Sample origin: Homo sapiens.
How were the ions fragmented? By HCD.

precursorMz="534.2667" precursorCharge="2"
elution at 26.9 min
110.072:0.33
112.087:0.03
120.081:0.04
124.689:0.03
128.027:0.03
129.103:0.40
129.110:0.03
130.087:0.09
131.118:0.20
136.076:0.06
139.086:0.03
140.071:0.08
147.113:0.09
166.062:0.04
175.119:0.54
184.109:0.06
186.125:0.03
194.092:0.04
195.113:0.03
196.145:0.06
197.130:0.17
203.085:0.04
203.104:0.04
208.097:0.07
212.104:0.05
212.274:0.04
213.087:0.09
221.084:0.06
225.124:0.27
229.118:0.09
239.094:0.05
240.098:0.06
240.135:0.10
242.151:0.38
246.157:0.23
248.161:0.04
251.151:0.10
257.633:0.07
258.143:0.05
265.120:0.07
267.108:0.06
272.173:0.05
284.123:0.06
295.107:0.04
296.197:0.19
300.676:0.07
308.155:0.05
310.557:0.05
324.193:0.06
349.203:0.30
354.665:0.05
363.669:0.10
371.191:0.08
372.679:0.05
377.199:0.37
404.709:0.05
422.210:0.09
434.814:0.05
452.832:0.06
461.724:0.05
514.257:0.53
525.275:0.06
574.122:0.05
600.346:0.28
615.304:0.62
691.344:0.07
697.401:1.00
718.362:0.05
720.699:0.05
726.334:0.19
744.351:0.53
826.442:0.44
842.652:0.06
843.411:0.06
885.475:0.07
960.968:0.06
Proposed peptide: [Gln->pyro-Glu]-QLVETHMAR (confident, 99%)
Precursor error: -3.9 ppm
Bonds covered: 7 of 8
Protein: Amyloid-beta precursor protein (APP, P05067)
Location: 452-460
Protein's organism: Homo sapiens
Order not fixed by the main ion series: Q1-L2
Ion assignments: y5 at 615.304, y1 at 175.119, y6 at 744.351, y4 at 514.257, y3 at 377.199, immonium H at 110.072, b2 at 225.124, y2 at 246.157, a3 at 296.197, y6-18 at 726.334, a2 at 197.130, y6-18^2 at 363.669, y7^2 at 422.210, internal-VE at 229.118, b2-17 at 208.097, y4^2 at 257.633, b6 at 691.344, y7 at 843.411, b3 at 324.193, y6^2 at 372.679, y5^2 at 308.155, internal-MA at 203.085, immonium R-17 at 112.087